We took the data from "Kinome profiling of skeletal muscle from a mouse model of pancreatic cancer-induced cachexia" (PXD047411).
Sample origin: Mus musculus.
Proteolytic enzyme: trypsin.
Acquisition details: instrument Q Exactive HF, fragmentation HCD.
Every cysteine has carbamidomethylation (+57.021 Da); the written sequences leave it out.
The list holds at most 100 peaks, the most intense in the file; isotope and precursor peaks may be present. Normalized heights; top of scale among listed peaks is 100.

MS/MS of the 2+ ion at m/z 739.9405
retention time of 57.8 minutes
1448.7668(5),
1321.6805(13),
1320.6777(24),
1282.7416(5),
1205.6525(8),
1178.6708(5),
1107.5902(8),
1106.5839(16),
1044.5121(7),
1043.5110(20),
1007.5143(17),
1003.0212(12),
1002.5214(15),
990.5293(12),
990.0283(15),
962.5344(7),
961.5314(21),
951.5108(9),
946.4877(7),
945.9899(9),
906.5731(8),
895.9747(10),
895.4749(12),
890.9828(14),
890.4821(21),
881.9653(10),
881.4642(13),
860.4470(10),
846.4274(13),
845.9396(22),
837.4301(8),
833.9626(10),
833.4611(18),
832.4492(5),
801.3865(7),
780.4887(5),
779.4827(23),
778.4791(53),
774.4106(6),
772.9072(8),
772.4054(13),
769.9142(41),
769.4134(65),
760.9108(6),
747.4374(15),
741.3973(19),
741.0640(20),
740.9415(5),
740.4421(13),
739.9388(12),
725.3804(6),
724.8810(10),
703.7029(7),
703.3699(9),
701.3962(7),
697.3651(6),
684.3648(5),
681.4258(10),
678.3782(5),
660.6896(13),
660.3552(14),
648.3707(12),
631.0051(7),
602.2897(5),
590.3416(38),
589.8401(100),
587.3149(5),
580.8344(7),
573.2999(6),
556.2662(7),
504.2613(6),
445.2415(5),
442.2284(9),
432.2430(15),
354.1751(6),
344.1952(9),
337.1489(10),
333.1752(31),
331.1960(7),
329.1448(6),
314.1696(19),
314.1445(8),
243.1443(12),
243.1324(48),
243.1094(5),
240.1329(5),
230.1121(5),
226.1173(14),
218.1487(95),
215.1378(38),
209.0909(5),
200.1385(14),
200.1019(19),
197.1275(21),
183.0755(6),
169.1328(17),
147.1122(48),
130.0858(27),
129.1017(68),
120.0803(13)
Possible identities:
#1 PVFTQKPPPVGALK, probability 80%
#2 PVFTQKPPPVGLAK, probability 20%
Two adjacent residues could be the other way round.
Measured neutral mass: 1477.866 Da
Fragment annotation under the best match:
- 120.08: immonium F
- 129.10: y1-H2O
- 130.09: y1-NH3
- 147.11: y1
- 169.13: a2
- 197.13: b2
- 344.20: b3
- 445.24: b4
- 573.30: b5
- 681.43: y7
- 684.36: b6-NH3
- 701.40: b6
- 739.94: p(2+)
- 740.44: p(2+) M+1
- 740.94: p(2+) M+2
- 778.48: y8
- 779.48: y8 M+1
- 780.49: y8 M+2
- 906.57: y9
- 1282.74: y12